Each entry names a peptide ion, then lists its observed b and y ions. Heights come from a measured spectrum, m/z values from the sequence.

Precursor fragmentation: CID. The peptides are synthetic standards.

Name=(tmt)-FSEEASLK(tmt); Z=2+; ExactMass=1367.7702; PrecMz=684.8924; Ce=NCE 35
#m/e	Rel. Int.	assignment
376.276	70	y1+
377.239	57	b1+
464.271	25	b2+
489.360	40	y2+
496.777	2	y7++
576.392	60	y3+
593.313	59	b3+
647.429	88	y4+
722.356	87	b4+
776.472	60	y5+
793.393	39	b5+
880.425	42	b6+
905.514	32	y6+
992.546	100	y7+
993.509	70	b7+

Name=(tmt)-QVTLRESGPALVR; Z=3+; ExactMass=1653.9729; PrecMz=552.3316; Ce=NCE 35
#m/e	Rel. Int.	assignment
175.119	13	y1+
274.187	3	y2+
278.184	4	y5++
306.695	2	y6++
358.229	8	b1+
387.271	4	y3+
414.269	15	b5++
414.732	5	y8++
457.297	13	b2+
458.309	7	y4+
478.790	10	b6++
492.783	4	y9++
522.306	4	b7++
555.361	2	y5+
558.345	9	b3+
599.343	7	b9++
612.383	14	y6+
634.862	55	b10++
649.383	8	y12++
671.429	12	b4+
691.404	100	b11++
699.415	18	y7+
740.938	67	b12++
828.457	13	y8+
1381.800	1	b11+

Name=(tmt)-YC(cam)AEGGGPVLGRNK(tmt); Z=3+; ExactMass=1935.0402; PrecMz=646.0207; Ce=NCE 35
#m/e	Rel. Int.	assignment
188.642	2	y1++
352.224	3	y4++
376.276	16	y1+
393.234	19	b1+
408.766	4	y5++
458.301	1	y6++
490.319	29	y2+
506.827	12	y7++
535.338	9	y8++
553.264	22	b2+
563.848	11	y9++
592.359	78	y10++
624.301	27	b3+
656.880	14	y11++
692.399	21	y12++
703.441	13	y4+
723.872	14	b12++
753.344	47	b4+
772.414	100	y13++
780.893	24	b13++
810.365	7	b5+
816.525	9	y5+
867.387	10	b6+
915.594	2	y6+
924.408	50	b7+
1012.646	4	y7+
1021.461	1	b8+
1069.668	2	y8+
1120.529	20	b9+
1126.689	2	y9+
1183.711	7	y10+
1233.614	5	b10+
1290.635	1	b11+
1312.753	2	y11+
1383.791	1	y12+

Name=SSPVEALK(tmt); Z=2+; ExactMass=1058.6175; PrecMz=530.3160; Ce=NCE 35
#m/e	Rel. Int.	assignment
175.071	5	b2+
272.124	1	b3+
371.193	6	b4+
376.276	50	y1+
443.284	100	y6++
486.800	2	y7++
489.360	26	y2+
500.235	12	b5+
560.397	18	y3+
571.272	11	b6+
684.356	22	b7+
689.440	14	y4+
788.508	2	y5+
885.561	6	y6+

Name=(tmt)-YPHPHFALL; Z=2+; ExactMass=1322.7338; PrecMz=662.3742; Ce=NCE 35
#m/e	Rel. Int.	assignment
393.234	8	b1+
417.735	16	y7++
431.232	23	b5++
463.292	1	y4+
490.286	13	b2+
504.766	38	b6++
540.285	100	b7++
596.827	100	b8++
600.350	3	y5+
627.345	50	b3+
697.403	20	y6+
724.398	2	b4+
861.457	7	b5+
931.515	5	y8+

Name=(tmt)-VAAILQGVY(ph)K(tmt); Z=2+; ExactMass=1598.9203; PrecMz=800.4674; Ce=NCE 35
#m/e	Rel. Int.	assignment
329.239	21	b1+
376.276	24	y1+
400.276	28	b2+
471.313	62	b3+
584.397	80	b4+
600.833	2	y8++
619.305	34	y2+
636.352	1	y9++
697.481	64	b5+
718.374	13	y3+
775.395	100	y4+
825.540	59	b6+
882.561	17	b7+
903.454	1	y5+
981.629	30	b8+
1016.538	64	y6+
1129.622	25	y7+
1200.659	19	y8+
1224.659	14	b9+
1271.696	27	y9+

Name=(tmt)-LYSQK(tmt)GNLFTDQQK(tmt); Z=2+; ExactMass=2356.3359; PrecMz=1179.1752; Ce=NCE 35
#m/e	Rel. Int.	assignment
343.254	2	b1+
376.276	6	y1+
504.334	5	y2+
506.318	5	b2+
593.350	3	b3+
625.369	2	b7++
632.393	48	y3+
681.911	2	b8++
721.408	3	b4+
747.420	6	y4+
805.969	1	b10++
818.975	6	y10++
848.468	14	y5+
863.482	17	b11++
926.520	11	y12++
927.512	3	b12++
991.541	9	b13++
995.536	13	y6+
1008.052	20	y13++
1078.666	17	b5+
1108.620	9	y7+
1135.688	8	b6+
1222.663	6	y8+
1249.730	8	b7+
1279.684	21	y9+
1362.815	12	b8+
1509.883	13	b9+
1610.931	7	b10+
1636.942	8	y10+
1725.958	100	b11+
1765.001	2	y11+
1852.033	9	y12+
1854.016	7	b12+
1982.075	7	b13+

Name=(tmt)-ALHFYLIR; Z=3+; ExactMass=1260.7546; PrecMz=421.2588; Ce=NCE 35
#m/e	Rel. Int.	assignment
175.119	7	y1+
276.179	98	b3++
282.679	17	y4++
288.203	10	y2+
301.207	9	b1+
349.713	42	b4++
356.213	17	y5++
401.287	61	y3+
414.291	63	b2+
431.245	11	b5++
481.285	2	y7++
487.787	15	b6++
544.329	3	b7++
551.350	85	b3+
564.350	100	y4+
698.419	3	b4+
711.419	65	y5+

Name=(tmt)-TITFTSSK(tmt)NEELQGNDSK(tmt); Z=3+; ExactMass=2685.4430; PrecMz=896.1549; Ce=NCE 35
#m/e	Rel. Int.	assignment
331.218	9	b1+
376.276	6	y1+
444.302	10	b2+
463.308	61	y2+
545.350	9	b3+
560.296	2	y8++
578.335	6	y3+
662.897	4	b8++
692.418	11	b4+
719.919	15	b9++
749.399	29	y5+
784.440	16	b10++
793.466	9	b5+
848.962	53	b11++
860.468	100	y11++
877.458	11	y6+
880.498	7	b6+
903.984	2	y12++
905.504	15	b12++
947.500	6	y13++
967.530	2	b7+
969.533	36	b13++
990.542	18	y7+
998.023	22	y14++
1055.065	10	b15++
1071.558	4	y15++
1112.578	89	b16++
1119.584	10	y8+
1122.081	10	y16++
1156.094	6	b17++
1178.623	19	y17++
1248.627	11	y9+
1324.788	1	b8+
1362.670	4	y10+
1810.000	1	b12+

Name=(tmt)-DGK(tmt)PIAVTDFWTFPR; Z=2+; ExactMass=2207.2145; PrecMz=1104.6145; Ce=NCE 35
#m/e	Rel. Int.	assignment
345.197	2	b1+
419.240	1	y3+
520.288	2	y4+
678.400	6	b9++
706.367	2	y5+
751.935	3	b10++
759.477	15	b3+
844.974	2	b11++
853.436	51	y6+
856.529	1	b4+
895.498	2	b12++
904.009	2	y13++
932.520	100	y14++
968.462	3	y7+
969.613	6	b5+
1017.559	2	b14++
1040.651	4	b6+
1069.510	5	y8+
1139.719	3	b7+
1168.579	3	y9+
1239.616	6	y10+
1240.767	4	b8+
1355.793	29	b9+
1449.753	30	y12+
1502.862	1	b10+
1688.941	1	b11+
1864.032	3	y14+

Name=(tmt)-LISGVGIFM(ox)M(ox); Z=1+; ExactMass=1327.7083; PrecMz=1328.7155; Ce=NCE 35
#m/e	Rel. Int.	assignment
456.338	13	b2+
460.157	4	y3+
543.370	16	b3+
600.392	20	b4+
630.263	2	y5+
699.460	57	b5+
729.331	2	y6+
756.482	46	b6+
786.352	7	y7+
869.566	100	b7+
873.384	11	y8+
986.469	6	y9+
1016.634	75	b8+
1163.670	49	b9+

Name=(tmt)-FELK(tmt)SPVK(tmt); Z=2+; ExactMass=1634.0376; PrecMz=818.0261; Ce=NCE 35
#m/e	Rel. Int.	assignment
376.276	68	y1+
377.239	27	b1+
475.344	7	y2+
488.815	12	b4++
506.281	54	b2+
508.847	17	y5++
532.331	8	b5++
565.389	50	y6++
572.397	89	y3+
580.858	1	b6++
619.365	30	b3+
629.910	55	y7++
659.429	100	y4+
976.623	92	b4+
1016.687	47	y5+
1063.655	61	b5+
1129.771	48	y6+
1160.708	3	b6+
1258.813	38	y7+
1259.776	58	b7+

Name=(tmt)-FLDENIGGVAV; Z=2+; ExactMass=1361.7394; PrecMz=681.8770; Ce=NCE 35
#m/e	Rel. Int.	assignment
402.235	29	y5+
515.319	29	y6+
848.435	14	b5+
961.519	100	b6+
1018.541	43	b7+
1075.562	100	b8+
1174.631	86	b9+

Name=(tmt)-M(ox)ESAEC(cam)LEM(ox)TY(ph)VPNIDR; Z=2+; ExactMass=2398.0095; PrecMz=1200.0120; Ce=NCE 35
#m/e	Rel. Int.	assignment
377.206	5	b1+
403.230	5	y3+
506.248	11	b2+
529.239	7	y8++
593.280	5	b3+
614.326	100	y5+
664.317	8	b4+
713.394	30	y6+
793.360	22	b5+
803.836	2	y12++
947.392	2	y15++
953.391	11	b6+
956.424	16	y7+
1057.471	16	y8+
1066.475	17	b7+
1333.549	6	y10+
1342.553	4	b9+
1443.600	2	b10+
1446.633	6	y11+
1606.664	9	y12+
1686.630	5	b11+
1735.707	2	y13+
1785.698	14	b12+
1806.744	2	y14+
1893.776	2	y15+